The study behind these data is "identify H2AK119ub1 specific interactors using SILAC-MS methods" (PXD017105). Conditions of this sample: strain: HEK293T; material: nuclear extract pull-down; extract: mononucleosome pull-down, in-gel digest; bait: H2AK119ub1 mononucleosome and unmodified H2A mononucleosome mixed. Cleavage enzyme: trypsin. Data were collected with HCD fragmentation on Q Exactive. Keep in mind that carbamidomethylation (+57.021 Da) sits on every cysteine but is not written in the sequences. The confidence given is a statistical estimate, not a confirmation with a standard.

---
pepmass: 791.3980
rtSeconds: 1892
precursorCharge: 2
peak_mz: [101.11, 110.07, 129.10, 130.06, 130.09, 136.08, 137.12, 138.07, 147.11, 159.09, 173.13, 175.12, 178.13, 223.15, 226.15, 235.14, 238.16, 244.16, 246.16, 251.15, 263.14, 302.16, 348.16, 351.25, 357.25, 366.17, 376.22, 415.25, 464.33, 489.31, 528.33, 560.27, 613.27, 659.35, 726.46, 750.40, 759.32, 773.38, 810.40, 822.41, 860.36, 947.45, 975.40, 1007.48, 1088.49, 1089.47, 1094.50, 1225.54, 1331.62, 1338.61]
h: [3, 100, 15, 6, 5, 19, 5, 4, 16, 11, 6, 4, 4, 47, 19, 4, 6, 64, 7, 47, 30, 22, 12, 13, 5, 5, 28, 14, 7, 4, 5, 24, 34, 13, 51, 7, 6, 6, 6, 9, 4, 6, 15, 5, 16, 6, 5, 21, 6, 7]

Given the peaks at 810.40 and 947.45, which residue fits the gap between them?
The residue matching the gap of 137.05 is histidine (H), residue mass 137.06.

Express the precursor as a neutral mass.
Computed: 1580.781 Da. Method: (m/z − 1.00728) × 2.

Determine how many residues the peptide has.
Residue count: 13.

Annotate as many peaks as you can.
* 147.11 = y1
* 244.16 = y2
* 357.25 = y3
* 1331.62 = y11
* 251.15 = b2
* 366.17 = b3
* 810.40 = b7
* 947.45 = b8
* 1225.54 = b10
* 613.27 = b10^2+
* 1338.61 = b11
* 129.10 = y1-18
* 130.09 = y1-17
* 226.15 = y2-18
* 348.16 = b3-18
* 223.15 = a2
* 101.11 = K immonium
* 110.07 = H immonium
* 136.08 = Y immonium

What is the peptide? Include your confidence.
HLDTLTEHYDIPK (prob. 0.99)

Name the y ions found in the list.
y1, y2, y3 and y11.

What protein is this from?
Protein FAM32A (FAM32A, Q9Y421), residues 95 to 107.